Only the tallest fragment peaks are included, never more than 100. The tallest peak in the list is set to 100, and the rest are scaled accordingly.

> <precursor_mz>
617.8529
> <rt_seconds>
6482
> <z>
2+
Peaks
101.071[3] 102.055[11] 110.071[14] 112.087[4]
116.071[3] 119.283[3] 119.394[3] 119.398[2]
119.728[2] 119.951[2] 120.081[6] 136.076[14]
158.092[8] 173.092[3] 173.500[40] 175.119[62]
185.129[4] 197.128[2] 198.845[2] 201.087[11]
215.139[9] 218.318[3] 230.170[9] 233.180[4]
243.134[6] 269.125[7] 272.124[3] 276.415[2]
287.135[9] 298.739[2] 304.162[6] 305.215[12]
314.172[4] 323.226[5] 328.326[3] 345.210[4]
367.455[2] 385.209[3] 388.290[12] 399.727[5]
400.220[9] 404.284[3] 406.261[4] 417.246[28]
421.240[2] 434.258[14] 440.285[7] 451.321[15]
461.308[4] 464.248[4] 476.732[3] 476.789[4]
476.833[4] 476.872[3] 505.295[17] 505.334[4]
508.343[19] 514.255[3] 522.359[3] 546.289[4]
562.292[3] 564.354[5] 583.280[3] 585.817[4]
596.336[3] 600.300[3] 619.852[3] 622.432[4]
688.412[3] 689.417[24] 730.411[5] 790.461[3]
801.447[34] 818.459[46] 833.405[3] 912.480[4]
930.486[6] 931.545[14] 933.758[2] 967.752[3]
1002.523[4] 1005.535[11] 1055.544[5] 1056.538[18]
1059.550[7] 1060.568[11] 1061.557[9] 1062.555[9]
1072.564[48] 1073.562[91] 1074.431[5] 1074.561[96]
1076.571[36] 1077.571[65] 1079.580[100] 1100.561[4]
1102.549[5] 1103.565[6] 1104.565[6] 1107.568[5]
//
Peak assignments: 175.119 [y1 +R] | 304.162 [y2 +E] | 417.246 [y3 +L] | 546.289 [y4 +E] | 730.411 [y6 +IA] | 801.447 [y7 +A] | 434.258 [b1 +(+304.21)-E] | 505.295 [b2 +A] | 689.417 [b4 +IA] | 818.459 [b5 +E] | 931.545 [b6 +L] | 158.092 [y1-NH3] | 287.135 [y2-NH3] | 400.220 [y3-NH3] | 600.300 [y5-NH3] | 406.261 [a1] | 790.461 [a5] | 314.172 [int(IAE)] | 385.209 [int(AIAE)] | 102.055 [Imm-E] | 112.087 [Imm-R-NH3] | 305.215 [intact tag]
Potential peptides:
- (+304.21)-EAIAELER	99%
Modifications: a TMTpro tag on the N-terminus; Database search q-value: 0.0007; Observed mass: 1233.691 Da; Stretches of unproven order: I3-A4

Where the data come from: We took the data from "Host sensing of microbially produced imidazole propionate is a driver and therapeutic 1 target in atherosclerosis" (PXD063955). Sample origin: Mus musculus. Enzyme: trypsin. Acquisition: HCD on Orbitrap Fusion.